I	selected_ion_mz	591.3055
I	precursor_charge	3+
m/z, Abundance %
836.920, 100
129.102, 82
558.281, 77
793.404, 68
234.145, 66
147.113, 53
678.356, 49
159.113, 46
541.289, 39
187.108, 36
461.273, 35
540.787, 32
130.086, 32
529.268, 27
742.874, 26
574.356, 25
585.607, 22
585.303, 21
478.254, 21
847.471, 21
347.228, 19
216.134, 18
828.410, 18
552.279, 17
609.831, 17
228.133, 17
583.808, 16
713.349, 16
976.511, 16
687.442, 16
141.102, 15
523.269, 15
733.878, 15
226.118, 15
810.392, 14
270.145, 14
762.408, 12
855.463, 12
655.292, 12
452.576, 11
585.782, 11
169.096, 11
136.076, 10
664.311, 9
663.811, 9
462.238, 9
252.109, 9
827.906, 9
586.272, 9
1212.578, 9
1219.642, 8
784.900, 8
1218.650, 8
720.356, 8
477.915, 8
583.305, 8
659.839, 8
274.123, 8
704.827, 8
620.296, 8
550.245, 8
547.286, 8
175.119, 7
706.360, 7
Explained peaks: 147.113 y1 | 234.145 y2 | 347.228 y3 | 461.273 y4 | 574.356 y5 | 687.442 y6 | 847.471 y7 | 976.511 y8 | 1218.650 y10 | 609.831 y10^2 | 678.356 y11^2 | 742.874 y12^2 | 793.404 y13^2 | 529.268 y13^3 | 836.920 y14^2 | 558.281 y14^3 | 187.108 b2 | 713.349 b12^2 | 129.102 y1-H2O | 130.086 y1-NH3 | 216.134 y2-H2O | 733.878 y12-H2O^2 | 784.900 y13-NH3^2 | 827.906 y14-H2O^2 | 828.410 y14-NH3^2 | 169.096 b2-H2O | 270.145 b3-H2O | 704.827 b12-NH3^2 | 159.113 a2 | 585.303 parent-H2O^3 | 228.133 internal IN | 252.109 internal HN | 274.123 internal C[+57.0215]L | 1219.642 y10 M+1
Candidate sequences: {"VSTEHNKEC[+57.0215]LINISK": 0.99}
Error: +0.7 ppm | Bond coverage: 13 of 14 | Source protein: Neurofibromin (NF1, P21359) | Taxon: Homo sapiens | Residues the ladder does not order: N6-K7

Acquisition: In terms of species, the sample is from Homo sapiens. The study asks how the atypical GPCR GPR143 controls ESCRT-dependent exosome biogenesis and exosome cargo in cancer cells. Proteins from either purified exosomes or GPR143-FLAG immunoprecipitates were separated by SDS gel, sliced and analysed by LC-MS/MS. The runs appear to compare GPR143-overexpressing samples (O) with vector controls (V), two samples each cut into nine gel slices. The spectra were recorded on Q Exactive.